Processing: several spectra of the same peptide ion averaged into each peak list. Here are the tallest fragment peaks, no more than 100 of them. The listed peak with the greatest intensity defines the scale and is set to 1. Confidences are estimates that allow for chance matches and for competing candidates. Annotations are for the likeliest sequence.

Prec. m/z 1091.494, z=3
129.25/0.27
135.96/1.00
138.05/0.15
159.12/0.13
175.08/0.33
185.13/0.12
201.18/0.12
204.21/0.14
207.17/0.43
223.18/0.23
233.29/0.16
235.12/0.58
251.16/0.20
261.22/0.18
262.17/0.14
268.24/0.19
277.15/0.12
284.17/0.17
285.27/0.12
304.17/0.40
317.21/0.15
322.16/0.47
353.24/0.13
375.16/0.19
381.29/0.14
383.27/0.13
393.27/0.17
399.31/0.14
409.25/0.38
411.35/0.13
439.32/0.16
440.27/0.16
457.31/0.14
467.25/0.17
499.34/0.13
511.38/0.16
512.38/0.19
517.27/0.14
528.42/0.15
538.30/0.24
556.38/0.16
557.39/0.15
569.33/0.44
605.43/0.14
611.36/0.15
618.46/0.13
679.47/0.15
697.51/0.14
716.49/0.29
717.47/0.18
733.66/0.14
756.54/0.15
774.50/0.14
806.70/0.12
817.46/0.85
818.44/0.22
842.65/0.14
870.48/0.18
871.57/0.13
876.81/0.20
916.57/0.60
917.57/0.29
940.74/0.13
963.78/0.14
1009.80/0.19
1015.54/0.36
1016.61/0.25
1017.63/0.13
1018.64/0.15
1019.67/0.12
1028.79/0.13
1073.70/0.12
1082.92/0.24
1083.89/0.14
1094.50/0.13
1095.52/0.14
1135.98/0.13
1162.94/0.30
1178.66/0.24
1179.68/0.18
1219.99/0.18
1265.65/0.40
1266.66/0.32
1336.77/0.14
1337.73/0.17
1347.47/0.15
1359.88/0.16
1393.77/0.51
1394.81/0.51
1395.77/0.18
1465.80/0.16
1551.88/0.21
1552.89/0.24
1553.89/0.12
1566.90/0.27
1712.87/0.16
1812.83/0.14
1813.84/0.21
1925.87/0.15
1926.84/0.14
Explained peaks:
- 175.08: y1
- 409.25: y3
- 569.33: y4
- 716.49: y5
- 817.46: y6
- 916.57: y7
- 1015.54: y8
- 1178.66: y9
- 1265.65: y10
- 1336.77: y11
- 1393.77: y12
- 697.51: y12^2
- 1551.88: y14
- 1812.83: y16
- 1925.87: y17
- 963.78: y17^2
- 1162.94: y21^2
- 235.12: b2
- 322.16: b3
- 556.38: b5
- 940.74: b17^2
- 304.17: b3-18
- 467.25: b4-18
- 538.30: b5-18
- 207.17: a2
- 457.31: a4
- 135.96: imm(Y)
- 818.44: y6 isotope
- 917.57: y7 isotope
- 1016.61: y8 isotope
- 1179.68: y9 isotope
- 1266.66: y10 isotope
- 1552.89: y14 isotope
- 1926.84: y17 isotope
Best hit: AYSYAYDDPTSILTC[Carbamidomethyl]SAGASYVVTFC[Carbamidomethyl]PHR (99%)
Modifications: carbamidomethylation on C15 and carbamidomethylation on C26 | Matched intensity: 51%

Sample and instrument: Source species: Zea mays. Fragmentation method: HCD. Fragment masses are of low resolution, good to about 0.5 m/z.